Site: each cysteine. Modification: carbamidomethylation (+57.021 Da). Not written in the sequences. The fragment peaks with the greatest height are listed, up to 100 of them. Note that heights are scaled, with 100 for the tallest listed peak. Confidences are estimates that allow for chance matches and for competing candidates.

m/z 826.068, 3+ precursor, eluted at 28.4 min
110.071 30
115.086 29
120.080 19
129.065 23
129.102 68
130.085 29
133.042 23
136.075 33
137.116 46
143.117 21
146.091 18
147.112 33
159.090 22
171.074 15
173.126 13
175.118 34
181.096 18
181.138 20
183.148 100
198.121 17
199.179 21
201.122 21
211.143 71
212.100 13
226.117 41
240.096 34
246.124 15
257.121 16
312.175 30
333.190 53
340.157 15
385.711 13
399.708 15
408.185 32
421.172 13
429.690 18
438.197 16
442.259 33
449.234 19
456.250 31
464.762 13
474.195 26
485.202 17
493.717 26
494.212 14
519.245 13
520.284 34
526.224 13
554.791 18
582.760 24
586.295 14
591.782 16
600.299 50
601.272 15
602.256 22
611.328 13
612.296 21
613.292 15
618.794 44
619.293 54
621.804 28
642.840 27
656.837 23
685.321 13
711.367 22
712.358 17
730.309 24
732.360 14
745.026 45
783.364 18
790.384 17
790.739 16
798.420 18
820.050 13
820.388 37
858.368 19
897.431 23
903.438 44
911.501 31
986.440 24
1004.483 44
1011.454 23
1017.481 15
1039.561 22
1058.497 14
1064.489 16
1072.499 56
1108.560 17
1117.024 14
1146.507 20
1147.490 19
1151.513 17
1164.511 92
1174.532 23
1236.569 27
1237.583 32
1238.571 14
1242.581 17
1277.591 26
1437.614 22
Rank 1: KDNRGNLLQCICTGNGRGEWK
Probability: 0.99
Matched intensity: 41% | Protein match: Fibronectin (FN1, P02751) | Location: 249-269
Ions assigned:
147.112 → y1
333.190 → y2
519.245 → y4
732.360 → y6
903.438 → y8
1004.483 → y9
1164.511 → y10
582.760 → y10^2
1277.591 → y11
1437.614 → y12
1117.024 → y19^2
745.026 → y19^3
1174.532 → y20^2
783.364 → y20^3
685.321 → b6
798.420 → b7
399.708 → b7^2
911.501 → b8
456.250 → b8^2
1039.561 → b9
520.284 → b9^2
600.299 → b10^2
656.837 → b11^2
1072.499 → b19^2
129.102 → y1-H2O
130.085 → y1-NH3
1146.507 → y10-H2O
1147.490 → y10-NH3
226.117 → b2-H2O
340.157 → b3-H2O
171.074 → b3-NH3^2
591.782 → b10-NH3^2
820.050 → prec-H2O^3
820.388 → prec-NH3^3
133.042 → Imm-C(cam)
159.090 → Imm-W

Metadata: The sample analysed here came from Homo sapiens. Conditions of this sample: material: primary proximal tubular epithelial cells; method: SILAC spike-in (heavy reference), Q Exactive. Dissociation method: HCD.